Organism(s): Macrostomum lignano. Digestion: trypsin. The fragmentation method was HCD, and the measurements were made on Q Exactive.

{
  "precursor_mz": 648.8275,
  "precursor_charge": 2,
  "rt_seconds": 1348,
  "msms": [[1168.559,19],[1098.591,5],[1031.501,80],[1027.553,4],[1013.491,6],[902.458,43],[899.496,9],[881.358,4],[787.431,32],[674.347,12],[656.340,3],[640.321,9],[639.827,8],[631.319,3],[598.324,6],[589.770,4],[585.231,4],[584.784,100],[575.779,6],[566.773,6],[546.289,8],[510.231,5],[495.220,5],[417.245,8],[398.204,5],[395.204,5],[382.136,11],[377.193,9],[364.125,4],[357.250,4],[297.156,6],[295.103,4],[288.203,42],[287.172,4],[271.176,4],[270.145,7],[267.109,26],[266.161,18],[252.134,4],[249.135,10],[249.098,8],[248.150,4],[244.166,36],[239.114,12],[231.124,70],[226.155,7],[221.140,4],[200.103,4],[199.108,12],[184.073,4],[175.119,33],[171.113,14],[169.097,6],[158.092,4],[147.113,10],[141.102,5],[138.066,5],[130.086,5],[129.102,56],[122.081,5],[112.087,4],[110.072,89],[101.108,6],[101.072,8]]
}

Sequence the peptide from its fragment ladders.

The 2+ precursor at m/z 648.8275 corresponds to a neutral mass of 1295.640 Da.

y series, reading in from the C-terminus, initial value water plus a proton (19.018):
y1 175.119: +156.101 = R
y2 288.203: +113.084 = L/I
y3 417.245: +129.042 = E
y4 546.289: +129.044 = E
y5 674.347: +128.058 = Q
y6 787.431: +113.084 = L/I
y7 902.458: +115.027 = D
y8 1031.501: +129.043 = E
y9 1168.559: +137.058 = H
Last y ion to MH+: 128.09 = K

b ladder (N-terminus first), start = proton (1.007):
b2 266.161: +265.154 = a gap that fits H + K (order open)
b3 395.204: +129.043 = E
b4 510.231: +115.027 = D

The peptide assignment is KHEDLQEEIR, for which the calculated mass is 1295.647 Da. The steps do not tell L from I, so the letters chosen there are not shown by the ladders.

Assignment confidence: 90%
Labelled peaks:
175.119 y1
288.203 y2
417.245 y3
546.289 y4
674.347 y5
787.431 y6
902.458 y7
1031.501 y8
1168.559 y9
584.784 y9^2
266.161 b2
395.204 b3
510.231 b4
158.092 y1-NH3
271.176 y2-NH3
656.340 y5-H2O
1013.491 y8-H2O
575.779 y9-H2O^2
248.150 b2-H2O
249.135 b2-NH3
377.193 b3-H2O
101.108 a1
639.827 precursor-H2O^2
640.321 precursor-NH3^2
239.114 int. HE-CO
249.098 int. HE-H2O
267.109 int. HE
364.125 int. HED-H2O
382.136 int. HED
495.220 int. HEDL
101.072 imm. Q
110.072 imm. H
112.087 imm. R-NH3